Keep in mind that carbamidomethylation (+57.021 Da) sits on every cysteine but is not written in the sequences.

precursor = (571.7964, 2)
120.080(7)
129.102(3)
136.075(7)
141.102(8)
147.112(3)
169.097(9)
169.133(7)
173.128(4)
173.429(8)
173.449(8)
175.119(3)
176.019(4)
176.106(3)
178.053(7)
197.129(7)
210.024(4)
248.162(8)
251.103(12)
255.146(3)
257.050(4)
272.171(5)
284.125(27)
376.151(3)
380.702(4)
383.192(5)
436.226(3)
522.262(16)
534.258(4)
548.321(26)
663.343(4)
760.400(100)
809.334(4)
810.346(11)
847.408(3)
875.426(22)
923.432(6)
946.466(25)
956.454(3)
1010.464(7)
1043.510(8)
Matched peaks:
175.119	y1 +R
272.171	y2 +P
548.321	y4 +YL
663.343	y5 +D
760.400	y6 +P
380.702	y6^2
875.426	y7 +D
946.466	y8 +A
1043.510	y9 +P
522.262	y9^2
197.129	b2 +VP
383.192	b4 +AD
255.146	y2-NH3
169.133	a2
141.102	int. PA-CO
169.097	int. PA
284.125	int. PAD
376.151	int. PDY
136.075	imm Y
Peptide call: VPADPDYLPR (prob. 99%)
Modified residues: none
Formula: C52H79N13O16
Calculated mass: 1141.5768 Da
Mass error: +1.3 ppm
Matched intensity: 72%
Backbone bonds with an ion: 8 of 9
Protein: Dual specificity testis-specific protein kinase 1 (Tesk1, O70146)
Protein positions: 249-258
Neutral mass: 1141.578 Da

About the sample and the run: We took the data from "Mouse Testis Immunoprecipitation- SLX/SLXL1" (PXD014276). The material is from Mus musculus. Sample conditions: material: testis lysate; treatment: SLX/SLXL1 antibody immunoprecipitation. The protein sample was treated with trypsin for digestion. Fragmentation by HCD.